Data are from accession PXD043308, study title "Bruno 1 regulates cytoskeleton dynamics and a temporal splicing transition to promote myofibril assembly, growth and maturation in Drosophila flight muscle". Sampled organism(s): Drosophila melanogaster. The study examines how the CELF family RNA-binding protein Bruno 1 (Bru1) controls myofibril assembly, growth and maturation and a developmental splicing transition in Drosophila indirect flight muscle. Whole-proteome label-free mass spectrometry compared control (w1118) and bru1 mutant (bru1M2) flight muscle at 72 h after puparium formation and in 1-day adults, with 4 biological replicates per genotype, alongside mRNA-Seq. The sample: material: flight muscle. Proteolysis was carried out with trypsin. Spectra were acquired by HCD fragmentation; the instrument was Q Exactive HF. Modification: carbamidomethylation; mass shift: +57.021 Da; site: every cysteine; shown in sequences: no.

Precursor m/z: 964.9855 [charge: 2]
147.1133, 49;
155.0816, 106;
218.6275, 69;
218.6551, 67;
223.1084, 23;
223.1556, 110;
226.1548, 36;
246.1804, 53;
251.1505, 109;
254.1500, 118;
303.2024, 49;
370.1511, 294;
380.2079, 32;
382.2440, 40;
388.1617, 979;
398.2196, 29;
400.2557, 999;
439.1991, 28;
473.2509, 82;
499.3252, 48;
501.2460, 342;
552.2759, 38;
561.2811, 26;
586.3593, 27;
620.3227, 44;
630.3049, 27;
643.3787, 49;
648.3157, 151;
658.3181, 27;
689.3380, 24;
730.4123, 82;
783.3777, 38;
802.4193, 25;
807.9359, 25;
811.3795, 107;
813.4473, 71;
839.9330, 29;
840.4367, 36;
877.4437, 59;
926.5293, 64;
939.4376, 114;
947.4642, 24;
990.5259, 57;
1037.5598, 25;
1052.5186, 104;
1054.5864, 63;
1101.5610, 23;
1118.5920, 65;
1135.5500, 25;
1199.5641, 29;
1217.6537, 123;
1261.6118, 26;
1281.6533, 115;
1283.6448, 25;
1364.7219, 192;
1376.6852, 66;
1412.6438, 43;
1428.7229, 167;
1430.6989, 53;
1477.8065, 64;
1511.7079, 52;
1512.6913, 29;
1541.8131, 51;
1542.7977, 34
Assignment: SYHIFYQIM(ox)SGSVPGVK
Estimated confidence: confident
Formula: C89H133N21O25S; Error: +3.2 ppm; Matched intensity: 90%; Bond coverage: 15 of 16; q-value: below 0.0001; Stretches of unproven order: S1-Y2
Peaks accounted for: 400.2557 y4; 388.1617 b3; 501.2460 b4; 370.1511 b3-H2O; 1364.7219 y13-CH4SO; 1428.7229 y13; 648.3157 b5; 1217.6537 y12-CH4SO; 254.1500 internal VPG; 1281.6533 y12; 939.4376 b7; 223.1556 internal HI-CO; 251.1505 internal HI; 811.3795 b6; 155.0816 internal PG; 1052.5186 b8; 730.4123 y8; 473.2509 a4; 813.4473 y9-CH4SO; 1118.5920 y11; 1477.8065 y14-CH4SO; 926.5293 y10-CH4SO; 1054.5864 y11-CH4SO; 877.4437 y9; 990.5259 y10; 246.1804 y2; 1511.7079 b13-H2O; 1541.8131 y14; 303.2024 y3; 147.1133 y1; 643.3787 y7; 499.3252 y5; 620.3227 a5; 1412.6438 b12-H2O; 382.2440 y4-H2O; 840.4367 y15 2+ M+1; 398.2196 internal HIF; 1199.5641 b9; 839.9330 y15 2+; 1512.6913 b13-NH3; 439.1991 internal FYQ; 630.3049 b5-H2O; 586.3593 y6; 561.2811 internal YHIF; 807.9359 y15-CH4SO 2+; 1101.5610 y11-NH3; 223.1084 a2